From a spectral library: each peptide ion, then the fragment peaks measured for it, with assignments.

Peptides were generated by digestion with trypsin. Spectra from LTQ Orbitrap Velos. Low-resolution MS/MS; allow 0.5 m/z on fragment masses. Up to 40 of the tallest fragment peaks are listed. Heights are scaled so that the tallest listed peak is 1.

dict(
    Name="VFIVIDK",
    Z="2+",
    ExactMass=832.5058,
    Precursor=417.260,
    masses=[219.03,219.80,246.11,247.02,247.83,355.01,356.18,357.16,360.17,361.10,371.03,373.06,381.09,385.02,389.08,398.20,399.15,400.09,407.66,408.34,473.26,474.25,475.16,587.37,588.29,589.16,734.39,735.38],
    heights=[0.234,0.017,0.189,0.379,0.030,0.018,0.050,0.031,0.073,0.037,0.014,0.013,0.011,0.011,0.016,0.022,0.104,0.015,0.015,0.032,0.021,0.115,0.024,1.000,0.456,0.046,0.071,0.024],
    ion=["a2","","","b2","","","","","b3","","","","","","","","","","","precursor-H2O²⁺","","y4","y4 M+1","y5","y5 M+1","","y6","y6 M+1"]
)
How sure: 0.90